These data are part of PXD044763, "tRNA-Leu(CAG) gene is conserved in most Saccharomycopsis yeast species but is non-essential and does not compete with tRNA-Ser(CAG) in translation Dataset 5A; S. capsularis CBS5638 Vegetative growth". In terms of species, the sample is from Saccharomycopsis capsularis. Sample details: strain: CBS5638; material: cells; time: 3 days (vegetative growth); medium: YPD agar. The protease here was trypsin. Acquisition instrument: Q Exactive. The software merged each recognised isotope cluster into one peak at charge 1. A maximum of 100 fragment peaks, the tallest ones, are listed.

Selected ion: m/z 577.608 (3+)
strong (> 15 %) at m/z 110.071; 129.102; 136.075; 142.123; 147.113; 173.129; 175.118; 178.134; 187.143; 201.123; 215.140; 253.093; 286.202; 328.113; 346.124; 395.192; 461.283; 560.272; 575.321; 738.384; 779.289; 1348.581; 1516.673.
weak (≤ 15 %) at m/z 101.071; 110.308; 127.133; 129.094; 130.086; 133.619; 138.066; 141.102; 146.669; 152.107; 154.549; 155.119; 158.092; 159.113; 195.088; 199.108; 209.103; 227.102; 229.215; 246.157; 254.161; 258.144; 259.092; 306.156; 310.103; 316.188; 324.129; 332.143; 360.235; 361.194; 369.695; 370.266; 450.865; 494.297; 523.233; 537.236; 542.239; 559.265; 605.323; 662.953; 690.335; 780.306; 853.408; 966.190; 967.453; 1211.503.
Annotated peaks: 175.118: y1, 360.235: y3, 461.283: y4, 575.321: y5, 738.384: y6, 369.695: y6(2+), 853.408: y7, 967.453: y8, 1348.581: y11, 1516.673: y13, 215.140: b2, 158.092: y1-NH3, 187.143: a2, 199.108: internal-TP, 209.103: internal-AH, 253.093: internal-HD, 306.156: internal-PAH, 324.129: internal-AHD, 110.071: Imm-H, 136.075: Imm-Y
What it could be: {"ITPAHDENDYNTGKR": "very strong, 99%"}
Formula: C72H111N23O27 | Backbone bonds with an ion: 9 of 14 | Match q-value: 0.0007 | From protein: Valine--tRNA ligase, mitochondrial (DASC09_010410, A0AAV5QGC9) | Residues: 425-439 | Observed mass: 1729.802 Da | Order taken from the database: I1-T2, P3-A4, H5-E7, G13-K14